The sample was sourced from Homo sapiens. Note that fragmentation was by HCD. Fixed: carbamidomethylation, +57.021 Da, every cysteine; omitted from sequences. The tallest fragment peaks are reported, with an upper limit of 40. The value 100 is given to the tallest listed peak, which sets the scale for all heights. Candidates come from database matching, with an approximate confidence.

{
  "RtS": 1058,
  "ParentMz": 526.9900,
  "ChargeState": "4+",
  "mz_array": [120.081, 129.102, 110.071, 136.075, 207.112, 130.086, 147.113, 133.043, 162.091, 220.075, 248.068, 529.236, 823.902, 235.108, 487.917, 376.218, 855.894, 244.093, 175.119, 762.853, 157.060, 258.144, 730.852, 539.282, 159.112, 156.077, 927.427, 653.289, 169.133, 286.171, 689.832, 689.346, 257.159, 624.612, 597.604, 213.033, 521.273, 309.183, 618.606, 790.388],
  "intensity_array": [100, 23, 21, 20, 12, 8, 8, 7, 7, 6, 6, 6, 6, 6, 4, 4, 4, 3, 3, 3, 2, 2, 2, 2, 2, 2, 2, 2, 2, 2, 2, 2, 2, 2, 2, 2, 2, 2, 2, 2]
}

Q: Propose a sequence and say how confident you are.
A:
#1 FSCSVM[Oxidation]HEALHNHYTQK: near certain

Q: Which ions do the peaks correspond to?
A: 147.113 y(1)+, 376.218 y(3)+, 539.282 y(4)+, 790.388 y(6)+, 927.427 y(7)+, 689.346 y(11)++, 762.853 y(12)++, 855.894 y(14)++, 653.289 y(16)+++, 235.108 b(2)+, 129.102 y(1)-H2O+, 130.086 y(1)-NH3+, 257.159 y(2)-H2O+, 258.144 y(2)-NH3+, 521.273 y(4)-H2O+, 730.852 y(12)-CH4SO++, 823.902 y(14)-CH4SO++, 207.112 a(2)+, 220.075 SC-CO internal, 248.068 SC internal, 110.071 Imm-H, 120.081 Imm-F, 133.043 Imm-C(cam), 136.075 Imm-Y

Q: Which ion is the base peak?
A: m/z 120.081 is due to Imm-F, that is, the immonium ion of phenylalanine.

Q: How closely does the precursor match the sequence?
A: A theoretical m/z of 526.9886 puts the error at +2.6 ppm.

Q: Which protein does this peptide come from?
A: Immunoglobulin gamma-1 heavy chain (P0DOX5), residues 425 to 441 (shared; other genes: 3).